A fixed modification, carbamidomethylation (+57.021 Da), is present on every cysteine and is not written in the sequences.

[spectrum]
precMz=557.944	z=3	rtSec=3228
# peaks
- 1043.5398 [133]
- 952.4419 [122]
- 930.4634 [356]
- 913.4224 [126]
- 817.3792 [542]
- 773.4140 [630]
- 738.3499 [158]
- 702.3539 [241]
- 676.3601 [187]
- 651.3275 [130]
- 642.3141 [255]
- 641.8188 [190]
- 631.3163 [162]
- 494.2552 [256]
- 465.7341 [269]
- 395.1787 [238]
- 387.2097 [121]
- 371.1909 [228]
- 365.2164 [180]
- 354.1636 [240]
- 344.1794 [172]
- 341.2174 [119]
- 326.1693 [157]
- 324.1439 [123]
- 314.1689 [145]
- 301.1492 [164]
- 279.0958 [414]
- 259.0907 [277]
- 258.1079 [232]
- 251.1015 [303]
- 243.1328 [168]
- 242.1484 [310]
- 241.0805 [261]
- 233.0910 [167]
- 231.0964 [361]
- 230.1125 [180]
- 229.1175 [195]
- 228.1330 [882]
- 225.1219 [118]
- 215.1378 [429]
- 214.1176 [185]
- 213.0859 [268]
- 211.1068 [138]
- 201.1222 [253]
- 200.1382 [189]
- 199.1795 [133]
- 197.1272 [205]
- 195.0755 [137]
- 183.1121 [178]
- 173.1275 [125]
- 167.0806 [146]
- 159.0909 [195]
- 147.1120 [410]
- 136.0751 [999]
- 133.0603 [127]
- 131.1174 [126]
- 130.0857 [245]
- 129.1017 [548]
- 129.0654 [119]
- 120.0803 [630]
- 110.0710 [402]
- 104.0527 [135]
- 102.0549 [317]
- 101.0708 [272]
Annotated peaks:
y1: 147.1120
y3: 365.2164
y3²⁺: 183.1121
y4: 494.2552
y5: 631.3163
y6: 702.3539
y7: 817.3792
y8: 930.4634
y8²⁺: 465.7341
y9: 1043.5398
b2: 259.0907
y1-H2O: 129.1017
y1-NH3: 130.0857
y11-H2O²⁺: 641.8188
y11-NH3²⁺: 642.3141
b2-H2O: 241.0805
b3-H2O: 354.1636
a1: 102.0549
a2: 231.0964
a3: 344.1794
internal-EIQ: 371.1909
immonium Q: 101.0708
immonium H: 110.0710
immonium F: 120.0803
Plausible peptides:
#1 EEIQELLDAHEAFK (99%)
Explained intensity: 43%; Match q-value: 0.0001; From protein: Alpha-actinin-1-like (LOC116297027, A0A6P8HXB0)

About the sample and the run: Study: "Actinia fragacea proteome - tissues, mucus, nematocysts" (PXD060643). Organism of origin: Actinia fragacea. The sample: extract: SDT buffer protein extract, trypsin digest. For digestion, trypsin was used. Tandem mass spectra were obtained on Q Exactive HF by means of HCD fragmentation.